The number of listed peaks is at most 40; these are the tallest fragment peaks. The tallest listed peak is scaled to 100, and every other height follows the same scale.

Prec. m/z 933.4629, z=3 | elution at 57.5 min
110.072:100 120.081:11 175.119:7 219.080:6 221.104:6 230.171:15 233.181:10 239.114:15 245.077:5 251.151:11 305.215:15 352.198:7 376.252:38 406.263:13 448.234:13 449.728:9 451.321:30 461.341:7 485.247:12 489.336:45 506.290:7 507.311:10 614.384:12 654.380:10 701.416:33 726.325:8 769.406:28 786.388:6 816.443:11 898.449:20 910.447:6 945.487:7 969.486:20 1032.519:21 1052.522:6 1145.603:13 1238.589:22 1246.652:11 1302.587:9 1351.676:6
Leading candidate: (+304.21)-TTFDEAM(+15.99)ADLHTLSEDSYK(+304.21)
Estimated confidence: 99%
Theoretical neutral mass: 2797.3613 Da; Precursor error: +2.0 ppm; Intensity explained: 72%; Backbone bonds with an ion: 15 of 18; Source protein: 14-3-3 protein sigma (SFN, P31947); Species: Homo sapiens; Precursor neutral mass: 2797.367 Da
Fragment assignments:
110.072 100 imm. H
120.081 11 imm. F
175.119 7 none
219.080 6 internal-AM(+15.99)
221.104 6 internal-HT-H2O
230.171 15 none
233.181 10 none
239.114 15 internal-HT
245.077 5 internal-DE
251.151 11 internal-LH
305.215 15 cleaved tag
352.198 7 internal-LHT
376.252 38 none
406.263 13 b1
448.234 13 none
449.728 9 none
451.321 30 y1
461.341 7 none
485.247 12 none
489.336 45 none
506.290 7 none
507.311 10 b2
614.384 12 y2
654.380 10 b3
701.416 33 y3
726.325 8 none
769.406 28 b4
786.388 6 none
816.443 11 y4
898.449 20 b5
910.447 6 none
945.487 7 y5
969.486 20 b6
1032.519 21 y6
1052.522 6 b7-CH4SO
1145.603 13 y7
1238.589 22 b9-CH4SO
1246.652 11 y8
1302.587 9 b9
1351.676 6 b10-CH4SO

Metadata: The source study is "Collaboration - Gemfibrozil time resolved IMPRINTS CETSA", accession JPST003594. Sample: Homo sapiens. The sample: strain: PC3; fraction: 7. Cleaved with trypsin. Fragment spectra were generated by HCD and measured on Q Exactive.